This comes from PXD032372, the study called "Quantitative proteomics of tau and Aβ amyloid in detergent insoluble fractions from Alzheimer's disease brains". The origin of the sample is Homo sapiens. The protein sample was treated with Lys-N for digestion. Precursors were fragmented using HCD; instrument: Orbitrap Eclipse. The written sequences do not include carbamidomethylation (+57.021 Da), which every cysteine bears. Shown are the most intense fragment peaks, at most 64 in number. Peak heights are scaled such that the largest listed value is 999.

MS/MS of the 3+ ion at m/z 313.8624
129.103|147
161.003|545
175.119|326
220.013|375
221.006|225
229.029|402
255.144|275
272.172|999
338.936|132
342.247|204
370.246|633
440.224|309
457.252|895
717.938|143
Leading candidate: KAGLLGQPR [99%]
Modifications: none | Matched intensity: 61% | Bonds covered: 4 of 8 | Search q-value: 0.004 | Protein match: Mitochondrial import inner membrane translocase subunit Tim9 (TIMM9, Q9Y5J7) | Observed mass: 938.565 Da | Residues whose order the peaks leave open: K1-L4, G6-Q7
Assignments: y1 175.119, y2 272.172, y4 457.252, b4 370.246, y2-NH3 255.144, y4-NH3 440.224